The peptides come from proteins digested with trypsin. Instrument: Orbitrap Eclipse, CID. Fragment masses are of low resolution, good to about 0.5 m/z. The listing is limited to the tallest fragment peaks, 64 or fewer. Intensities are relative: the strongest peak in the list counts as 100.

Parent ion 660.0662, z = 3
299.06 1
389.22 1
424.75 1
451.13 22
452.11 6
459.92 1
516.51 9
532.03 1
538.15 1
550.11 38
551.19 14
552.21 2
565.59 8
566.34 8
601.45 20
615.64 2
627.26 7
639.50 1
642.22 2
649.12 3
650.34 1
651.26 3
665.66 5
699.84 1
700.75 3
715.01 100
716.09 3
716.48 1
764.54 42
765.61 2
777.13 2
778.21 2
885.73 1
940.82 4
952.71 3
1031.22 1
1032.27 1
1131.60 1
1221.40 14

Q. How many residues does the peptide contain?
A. It contains 13 residues.

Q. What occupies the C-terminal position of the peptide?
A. It is lysine (K).

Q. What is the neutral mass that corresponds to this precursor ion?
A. Applying (m/z − 1.00728) × 3 yields 1977.177 Da.

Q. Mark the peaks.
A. 451.13 is y1+ +K[TMTpro]; 550.11 is y2+ +V; 649.12 is y3+ +V; 777.13 is y4+ +Q; 516.51 is b7++; 565.59 is b8++ +V; 601.45 is b9++ +A; 665.66 is b10++ +Q; 715.01 is b11++ +V; 764.54 is b12++ +V; 452.11 is y1+ isotope; 551.19 is y2+ isotope

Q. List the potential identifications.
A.
1. [TMTpro]-NLEAGEIVAQVVK[TMTpro] | near certain